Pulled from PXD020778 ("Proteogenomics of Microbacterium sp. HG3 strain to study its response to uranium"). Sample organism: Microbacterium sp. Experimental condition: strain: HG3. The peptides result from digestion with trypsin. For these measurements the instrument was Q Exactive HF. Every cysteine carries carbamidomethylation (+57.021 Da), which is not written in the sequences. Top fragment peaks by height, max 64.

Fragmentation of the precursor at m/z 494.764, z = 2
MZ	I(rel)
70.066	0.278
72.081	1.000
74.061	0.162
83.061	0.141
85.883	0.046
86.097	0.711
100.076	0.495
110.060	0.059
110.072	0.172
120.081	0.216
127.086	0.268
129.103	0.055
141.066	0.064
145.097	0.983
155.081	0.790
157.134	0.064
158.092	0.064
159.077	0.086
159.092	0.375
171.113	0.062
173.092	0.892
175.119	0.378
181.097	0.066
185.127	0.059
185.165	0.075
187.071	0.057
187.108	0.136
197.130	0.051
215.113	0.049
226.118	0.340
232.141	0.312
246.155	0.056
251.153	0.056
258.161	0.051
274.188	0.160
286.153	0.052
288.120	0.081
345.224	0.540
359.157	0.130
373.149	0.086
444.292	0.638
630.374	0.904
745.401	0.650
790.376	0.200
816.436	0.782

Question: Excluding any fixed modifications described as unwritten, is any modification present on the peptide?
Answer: No, there is none to report.

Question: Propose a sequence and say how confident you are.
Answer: ATADWVIGR
Confidence in the match: 0.99

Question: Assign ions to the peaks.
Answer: 72.081 immonium V, 74.061 immonium T, 86.097 immonium L/I, 145.097 a2, 155.081 b2-H2O, 158.092 y1-NH3, 159.077 internal AD-CO, 159.092 immonium W, 171.113 internal IG, 173.092 b2, 175.119 y1, 187.071 internal AD, 215.113 y2-NH3, 226.118 b3-H2O, 232.141 y2, 258.161 internal WV-CO, 286.153 internal WV, 288.120 internal TAD, 345.224 y3, 359.157 b4, 373.149 internal ADW, 444.292 y4, 630.374 y5, 745.401 y6, 816.436 y7

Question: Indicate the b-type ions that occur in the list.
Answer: b2 and b4.